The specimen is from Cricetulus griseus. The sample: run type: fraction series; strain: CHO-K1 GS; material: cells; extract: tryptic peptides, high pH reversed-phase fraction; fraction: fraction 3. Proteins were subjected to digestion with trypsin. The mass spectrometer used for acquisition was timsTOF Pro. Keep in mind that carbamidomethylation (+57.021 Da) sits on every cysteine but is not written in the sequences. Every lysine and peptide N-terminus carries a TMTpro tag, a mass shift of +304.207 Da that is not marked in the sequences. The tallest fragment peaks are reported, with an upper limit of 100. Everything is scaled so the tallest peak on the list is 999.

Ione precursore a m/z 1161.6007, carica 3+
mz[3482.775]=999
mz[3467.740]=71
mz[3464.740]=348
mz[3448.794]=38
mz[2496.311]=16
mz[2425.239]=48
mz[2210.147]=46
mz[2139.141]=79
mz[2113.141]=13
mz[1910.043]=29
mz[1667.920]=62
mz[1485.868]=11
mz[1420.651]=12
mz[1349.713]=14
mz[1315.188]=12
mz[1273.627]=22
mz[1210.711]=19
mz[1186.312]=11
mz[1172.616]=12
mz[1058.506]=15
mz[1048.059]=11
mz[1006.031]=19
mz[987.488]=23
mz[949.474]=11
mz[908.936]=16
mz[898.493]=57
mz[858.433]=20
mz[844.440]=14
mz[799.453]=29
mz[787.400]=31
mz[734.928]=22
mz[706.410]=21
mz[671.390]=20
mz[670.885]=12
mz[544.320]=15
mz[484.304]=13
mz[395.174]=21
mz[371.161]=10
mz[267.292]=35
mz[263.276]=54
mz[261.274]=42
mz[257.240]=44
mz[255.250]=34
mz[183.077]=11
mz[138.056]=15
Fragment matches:
- y4+, 544.320
- b9++, 670.885
- b10++, 706.410
- b11++, 734.928
- y6+, 787.400
- y7+, 858.433
- b14++, 898.493
- y8+, 987.488
- b16++, 1006.031
- y9+, 1058.506
- y11+, 1273.627
- b13+, 1667.920
- b15+, 1910.043
- b17+, 2139.141
- b18+, 2210.147
- b20+, 2425.239
- b21+, 2496.311
- p+, 3482.775
Assignment: IHSIETLLEAGQAQNTQASQAEADQQQIR (confidence 0.99)
Modifications: only the fixed ones | Monoisotopic mass: 3481.7722 Da | Precursor error: +2.3 ppm | Backbone bonds with an ion: 14 of 28 | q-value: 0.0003 | Order taken from the database: I1-E9, Q12-A13, S19-Q20, D24-Q25, Q26-R29